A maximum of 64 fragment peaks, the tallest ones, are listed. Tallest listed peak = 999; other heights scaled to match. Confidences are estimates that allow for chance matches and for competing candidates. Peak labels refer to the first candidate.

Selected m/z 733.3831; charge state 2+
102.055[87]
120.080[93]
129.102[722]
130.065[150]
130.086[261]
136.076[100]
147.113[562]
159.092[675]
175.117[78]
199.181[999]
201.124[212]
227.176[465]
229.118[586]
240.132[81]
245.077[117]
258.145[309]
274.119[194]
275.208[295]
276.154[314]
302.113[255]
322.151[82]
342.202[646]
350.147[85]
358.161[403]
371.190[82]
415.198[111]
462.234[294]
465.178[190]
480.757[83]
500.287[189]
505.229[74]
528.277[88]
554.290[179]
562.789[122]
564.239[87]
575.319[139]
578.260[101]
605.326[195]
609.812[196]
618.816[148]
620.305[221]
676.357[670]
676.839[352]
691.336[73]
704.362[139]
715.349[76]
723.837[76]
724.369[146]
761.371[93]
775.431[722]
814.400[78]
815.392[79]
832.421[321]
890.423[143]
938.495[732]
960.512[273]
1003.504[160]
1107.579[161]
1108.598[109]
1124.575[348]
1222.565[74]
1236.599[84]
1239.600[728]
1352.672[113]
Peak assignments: 147.113 = y1 +K, 275.208 = y2 +K, 605.326 = y5 +NTD, 676.357 = y6 +A, 775.431 = y7 +V, 938.495 = y8 +Y, 1124.575 = y9 +W, 562.789 = y9²⁺, 1239.600 = y10 +D, 620.305 = y10²⁺, 1352.672 = y11 +L, 676.839 = y11²⁺, 227.176 = b2 +IL, 342.202 = b3 +D, 528.277 = b4 +W, 691.336 = b5 +Y, 129.102 = y1-H2O, 130.086 = y1-NH3, 1222.565 = y10-NH3, 199.181 = a2, 500.287 = a4, 201.124 = int LD-CO, 229.118 = int LD, 274.119 = int DW-CO, 302.113 = int DW, 350.147 = int WY, 415.198 = int LDW, 465.178 = int DWY, 578.260 = int LDWY, 136.076 = imm Y, 159.092 = imm W
Peptide: ILDWYVANTDKK 0.90
PTMs: none | Calculated mass: 1464.7613 Da | Precursor error: -6.6 ppm | Bond coverage: 9 of 11 | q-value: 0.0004 | Measured neutral mass: 1464.752 Da

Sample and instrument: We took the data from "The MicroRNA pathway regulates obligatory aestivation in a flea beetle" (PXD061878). Organism(s): Psylliodes chrysocephalus. The sample: material: whole body, adult females (pool of 4). The digesting enzyme was trypsin. MS2 spectra: HCD, acquired on Q Exactive.